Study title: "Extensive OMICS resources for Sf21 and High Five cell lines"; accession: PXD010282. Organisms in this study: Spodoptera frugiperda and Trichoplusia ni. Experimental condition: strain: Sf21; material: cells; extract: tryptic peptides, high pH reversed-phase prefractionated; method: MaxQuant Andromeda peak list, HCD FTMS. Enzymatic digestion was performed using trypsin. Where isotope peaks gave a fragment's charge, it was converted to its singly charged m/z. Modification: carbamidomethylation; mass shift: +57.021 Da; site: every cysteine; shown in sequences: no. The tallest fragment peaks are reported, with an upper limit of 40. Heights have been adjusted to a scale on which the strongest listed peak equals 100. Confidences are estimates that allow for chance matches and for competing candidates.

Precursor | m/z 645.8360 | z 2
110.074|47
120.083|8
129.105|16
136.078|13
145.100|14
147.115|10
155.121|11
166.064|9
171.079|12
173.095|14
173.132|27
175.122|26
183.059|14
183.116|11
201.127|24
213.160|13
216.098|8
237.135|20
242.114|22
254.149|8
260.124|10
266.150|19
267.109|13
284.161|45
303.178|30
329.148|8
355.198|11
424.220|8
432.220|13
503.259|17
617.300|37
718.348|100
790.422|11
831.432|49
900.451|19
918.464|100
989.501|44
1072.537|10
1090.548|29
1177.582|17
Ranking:
#1 LSTASLTNAEGAR, 0.99
Error: -0.1 ppm
Explained intensity: 62%
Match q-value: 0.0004
Residues the ladder does not order: G11-R13
Identified fragments:
110.074|47 [?]
120.083|8 [?]
129.105|16 [?]
136.078|13 [?]
145.100|14 [?]
147.115|10 [?]
155.121|11 [?]
166.064|9 [?]
171.079|12 [?]
173.095|14 [?]
173.132|27 [?]
175.122|26 [?]
183.059|14 [?]
183.116|11 [?]
201.127|24 [?]
213.160|13 [?]
216.098|8 [int. TN]
237.135|20 [?]
242.114|22 [int. STA-H2O]
254.149|8 [?]
260.124|10 [int. STA]
266.150|19 [?]
267.109|13 [?]
284.161|45 [b3-H2O]
303.178|30 [y3]
329.148|8 [int. AEGA]
355.198|11 [b4-H2O]
424.220|8 [?]
432.220|13 [y4]
503.259|17 [y5]
617.300|37 [y6]
718.348|100 [y7]
790.422|11 [?]
831.432|49 [y8]
900.451|19 [y9-H2O]
918.464|100 [y9]
989.501|44 [y10]
1072.537|10 [y11-H2O]
1090.548|29 [y11]
1177.582|17 [y12]